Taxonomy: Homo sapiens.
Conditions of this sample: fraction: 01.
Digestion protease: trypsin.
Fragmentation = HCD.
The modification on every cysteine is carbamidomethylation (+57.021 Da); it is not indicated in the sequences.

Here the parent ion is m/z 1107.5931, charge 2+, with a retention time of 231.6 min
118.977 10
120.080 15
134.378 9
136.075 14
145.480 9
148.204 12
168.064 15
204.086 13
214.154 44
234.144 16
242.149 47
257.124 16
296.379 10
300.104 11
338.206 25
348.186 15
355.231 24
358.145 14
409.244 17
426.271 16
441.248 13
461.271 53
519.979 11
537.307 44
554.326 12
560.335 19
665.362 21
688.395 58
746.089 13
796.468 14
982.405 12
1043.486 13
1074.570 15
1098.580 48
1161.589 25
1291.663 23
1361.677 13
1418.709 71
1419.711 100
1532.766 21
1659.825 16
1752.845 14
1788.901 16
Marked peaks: 234.14 y2 +SK, 348.19 y3 +N, 461.27 y4 +L, 560.34 y5 +V, 688.40 y7 +GA, 1074.57 y11, 1161.59 y12 +S, 1361.68 y14 +AE, 1418.71 y15 +G, 1659.83 y17 +QL, 242.15 b2 +QL, 355.23 b3 +L, 426.27 b4 +A, 554.33 b5 +Q, 338.21 b3-NH3, 409.24 b4-NH3, 537.31 b5-NH3, 665.36 b6-NH3, 214.15 a2, 1098.58 precursor-NH3^2+, 257.12 internal-QQ, 1419.71 y15 iso1
ID: QLLAQQLGAESADSIGAVLNSK with an M+1 precursor
Probability correct: 90%
Modifications: none; Molecular formula: C94H161N27O34; Matched intensity: 72%; Bonds covered: 13 of 21; Precursor neutral mass: 2213.172 Da (M+1 peak); Order not shown by the fragments: Q1-L2, Q6-L7, A9-E10, A12-I15, G16-A17, S21-K22